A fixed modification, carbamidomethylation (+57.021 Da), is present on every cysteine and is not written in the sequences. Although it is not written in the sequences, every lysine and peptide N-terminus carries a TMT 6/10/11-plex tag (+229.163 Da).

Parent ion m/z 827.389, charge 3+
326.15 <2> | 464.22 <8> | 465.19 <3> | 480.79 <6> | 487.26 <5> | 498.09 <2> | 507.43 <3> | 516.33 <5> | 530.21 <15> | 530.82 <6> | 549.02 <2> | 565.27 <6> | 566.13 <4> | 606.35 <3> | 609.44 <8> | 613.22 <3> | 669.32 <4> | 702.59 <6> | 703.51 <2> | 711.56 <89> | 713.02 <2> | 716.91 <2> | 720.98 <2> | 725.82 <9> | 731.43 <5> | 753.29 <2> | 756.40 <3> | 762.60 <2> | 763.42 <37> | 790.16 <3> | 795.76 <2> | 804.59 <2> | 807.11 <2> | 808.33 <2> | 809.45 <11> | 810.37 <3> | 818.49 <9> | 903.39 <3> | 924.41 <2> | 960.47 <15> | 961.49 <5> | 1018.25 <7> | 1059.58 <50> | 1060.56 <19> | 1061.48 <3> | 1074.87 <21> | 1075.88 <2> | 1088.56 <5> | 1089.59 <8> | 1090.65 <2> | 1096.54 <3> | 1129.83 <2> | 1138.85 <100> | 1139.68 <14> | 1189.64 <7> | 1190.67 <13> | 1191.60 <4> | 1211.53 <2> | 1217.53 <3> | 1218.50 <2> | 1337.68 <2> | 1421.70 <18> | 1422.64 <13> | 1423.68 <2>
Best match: EQPFGDGVPLDGDDPEHIQW, very strong
Molecular formula: C108[13C]4H159N26[15N]O37
Bonds covered: 11 of 19
Protein: NEDD8-activating enzyme E1 catalytic subunit (Uba3, Q99MI7)
Species: Rattus norvegicus
Cleavage: one end was not made by the enzyme
Order not fixed by the main ion series: E1-Q2, P3-F4, G5-D6, P9-L10, G12-D14, P15-H17
Peak labels:
| m/z | ion |
|---|---|
| 809.45 | y6 |
| 1096.54 | y9 |
| 1211.53 | y10 |
| 606.35 | y10²⁺ |
| 1421.70 | y12 |
| 711.56 | y12²⁺ |
| 487.26 | b2 |
| 731.43 | b4 |
| 903.39 | b6 |
| 960.47 | b7 |
| 1059.58 | b8 |
| 1018.25 | b17²⁺ |
| 1074.87 | b18²⁺ |
| 1138.85 | b19²⁺ |
| 565.27 | y4-H2O |
| 810.37 | y6 13C |
| 961.49 | b7 13C |
| 1060.56 | b8 13C |
| 1422.64 | y12 13C |

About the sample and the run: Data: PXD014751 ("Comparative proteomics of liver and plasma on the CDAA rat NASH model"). The sample comes from Rattus norvegicus. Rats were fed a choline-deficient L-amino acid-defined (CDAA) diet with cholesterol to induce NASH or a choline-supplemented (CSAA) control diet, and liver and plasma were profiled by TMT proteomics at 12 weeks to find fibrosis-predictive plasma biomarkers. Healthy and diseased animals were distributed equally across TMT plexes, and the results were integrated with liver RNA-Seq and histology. Experimental condition: strain: Han Wistar (RjHan:WI); time: 12 weeks on diet; diet: CDAA and CSAA animals mixed in one TMT plex. The enzyme used for digestion was trypsin. For these measurements the instrument was Orbitrap Fusion Lumos and fragmentation was done by CID. Low-resolution MS/MS; allow 0.5 m/z on fragment masses.